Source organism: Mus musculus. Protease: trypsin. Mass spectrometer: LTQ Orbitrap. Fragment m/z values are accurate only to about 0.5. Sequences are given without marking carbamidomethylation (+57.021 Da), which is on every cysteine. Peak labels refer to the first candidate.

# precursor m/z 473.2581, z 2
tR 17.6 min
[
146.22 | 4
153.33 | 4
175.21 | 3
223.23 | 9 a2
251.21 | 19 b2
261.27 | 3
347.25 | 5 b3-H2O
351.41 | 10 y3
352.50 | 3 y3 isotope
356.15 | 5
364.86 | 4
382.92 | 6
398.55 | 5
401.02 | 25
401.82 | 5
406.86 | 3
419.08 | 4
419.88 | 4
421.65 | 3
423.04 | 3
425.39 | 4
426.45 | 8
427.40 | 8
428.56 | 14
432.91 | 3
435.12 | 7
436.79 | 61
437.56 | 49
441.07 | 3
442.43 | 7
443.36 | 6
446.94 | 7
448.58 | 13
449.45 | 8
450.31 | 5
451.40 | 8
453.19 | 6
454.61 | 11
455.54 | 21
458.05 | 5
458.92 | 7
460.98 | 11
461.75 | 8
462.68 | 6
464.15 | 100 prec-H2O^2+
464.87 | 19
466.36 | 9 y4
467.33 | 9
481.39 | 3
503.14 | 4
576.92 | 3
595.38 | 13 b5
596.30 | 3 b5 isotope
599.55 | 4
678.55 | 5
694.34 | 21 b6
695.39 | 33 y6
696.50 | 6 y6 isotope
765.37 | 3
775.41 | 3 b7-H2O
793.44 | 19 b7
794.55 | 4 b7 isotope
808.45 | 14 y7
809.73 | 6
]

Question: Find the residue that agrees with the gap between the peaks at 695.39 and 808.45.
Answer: The peaks are 113.06 apart, matching leucine or isoleucine (L/I) with residue mass 113.08.

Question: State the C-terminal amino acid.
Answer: It is lysine (K).

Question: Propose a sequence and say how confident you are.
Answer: HLNDDVVK[Label:13C(6)] (firm, 99%)

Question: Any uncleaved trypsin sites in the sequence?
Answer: Missed cleavages: none.

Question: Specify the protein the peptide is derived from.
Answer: Caveolin-1 (Cav1, P49817), residues 58 to 65.

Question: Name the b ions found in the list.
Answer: b2, b5, b6 and b7.

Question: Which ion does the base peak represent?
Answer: It is prec-H2O^2+ at m/z 464.15: the whole peptide after loss of water.